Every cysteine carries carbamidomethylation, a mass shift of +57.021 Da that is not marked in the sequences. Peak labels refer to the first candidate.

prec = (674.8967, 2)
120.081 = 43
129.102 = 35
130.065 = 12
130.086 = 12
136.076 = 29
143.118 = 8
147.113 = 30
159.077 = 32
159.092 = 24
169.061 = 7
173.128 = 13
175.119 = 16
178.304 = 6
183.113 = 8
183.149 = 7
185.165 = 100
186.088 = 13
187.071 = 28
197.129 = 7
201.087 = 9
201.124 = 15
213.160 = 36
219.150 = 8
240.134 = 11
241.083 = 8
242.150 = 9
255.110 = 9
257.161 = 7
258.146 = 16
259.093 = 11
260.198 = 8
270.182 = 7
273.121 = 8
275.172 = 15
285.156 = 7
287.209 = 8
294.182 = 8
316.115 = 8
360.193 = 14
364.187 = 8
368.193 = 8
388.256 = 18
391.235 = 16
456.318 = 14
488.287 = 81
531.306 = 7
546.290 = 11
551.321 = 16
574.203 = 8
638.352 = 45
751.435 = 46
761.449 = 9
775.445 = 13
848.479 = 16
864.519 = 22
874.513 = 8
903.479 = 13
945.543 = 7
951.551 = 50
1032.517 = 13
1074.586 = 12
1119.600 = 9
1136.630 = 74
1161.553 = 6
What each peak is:
129.102  y1-18
130.086  y1-17
136.076  Imm-Y
147.113  y1
173.128  SI-28 internal
183.113  SI-18 internal
185.165  a2
186.088  GQ internal
201.124  SI internal
213.160  b2
242.150  LQ internal
255.110  GQS-18 internal
257.161  y2-18
258.146  y2-17
270.182  b3
273.121  GQS internal
275.172  y2
285.156  VGQ internal
364.187  ISY internal
388.256  y3
531.306  y9-18(2+)
551.321  y4
638.352  y5
751.435  y6
864.519  y7
951.551  y8
1119.600  y10-17
1136.630  y10
Leading candidate: LVGQSIISYLQK
P(correct): 0.99
Theoretical neutral mass: 1347.7762 Da; Error: +2.0 ppm; Explained intensity: 56%; Cleavages seen: 10 of 11; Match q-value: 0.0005; Order taken from the database: L1-V2
Likely also present: DAEEEVWPPFK [z=2] - b2 187.071, y2 294.182, b3 316.115, y3 391.235, y4 488.287, b5 574.203

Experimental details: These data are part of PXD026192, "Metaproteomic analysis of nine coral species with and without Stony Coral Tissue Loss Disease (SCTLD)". Experimental condition: organism: Meandrina meandrites; material: coral nubbin (tissue with skeleton). The proteins underwent trypsin digestion. Instrument used: Orbitrap Fusion Lumos.